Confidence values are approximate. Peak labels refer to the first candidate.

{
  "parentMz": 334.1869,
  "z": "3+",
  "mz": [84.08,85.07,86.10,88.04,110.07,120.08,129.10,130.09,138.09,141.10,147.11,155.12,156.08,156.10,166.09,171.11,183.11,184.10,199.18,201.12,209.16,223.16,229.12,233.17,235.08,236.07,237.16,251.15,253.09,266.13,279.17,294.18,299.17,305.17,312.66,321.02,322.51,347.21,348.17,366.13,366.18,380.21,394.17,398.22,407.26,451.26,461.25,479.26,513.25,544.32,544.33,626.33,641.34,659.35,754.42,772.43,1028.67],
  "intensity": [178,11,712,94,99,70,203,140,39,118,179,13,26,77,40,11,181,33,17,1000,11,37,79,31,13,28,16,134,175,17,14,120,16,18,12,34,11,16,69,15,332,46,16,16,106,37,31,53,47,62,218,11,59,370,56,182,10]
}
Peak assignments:
y1+ +K 147.11
y2+ +F 294.18
y3+ +L 407.26
y4+ +H 544.33
y5+ +D 659.35
y6+ +L 772.43
b2+ +DL 229.12
y1-H2O+ 129.10
y1-NH3+ 130.09
y5-H2O+ 641.34
y6-H2O+ 754.42
a1+ 88.04
a2+ 201.12
internal-HL-CO 223.16
internal-HL 251.15
internal-DH 253.09
internal-LDH 366.18
internal-HLF 398.22
internal-LLDH 479.26
internal-DHLF 513.25
immonium K-NH3 84.08
immonium L/I 86.10
immonium H 110.07
immonium F 120.08
Call: DLLDHLFK
ID confidence: confident
PTMs: none | Chemical formula: C47H73N11O13 | Calculated mass: 999.5389 Da | Intensity explained: 81% | Bond coverage: 6 of 7 | From protein: Importin N-terminal domain-containing protein (BJF96_g6215, A0A2J8FCX7) | Protein positions: 542-549 | Residues whose order the peaks leave open: D1-L2

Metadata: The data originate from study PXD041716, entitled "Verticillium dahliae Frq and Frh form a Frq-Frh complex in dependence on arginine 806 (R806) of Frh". Organism of origin: Verticillium dahliae JR2. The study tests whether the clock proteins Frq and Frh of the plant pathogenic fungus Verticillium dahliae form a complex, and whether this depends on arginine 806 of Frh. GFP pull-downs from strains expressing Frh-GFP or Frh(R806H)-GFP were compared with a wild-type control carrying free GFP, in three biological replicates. The sample: strain: JR2; material: mycelium; medium: simulated xylem medium; time: 2 days; extract: GFP pull-down eluate. The digestion used trypsin. Acquisition instrument: Q Exactive HF. Where isotope peaks gave a fragment's charge, it was converted to its singly charged m/z.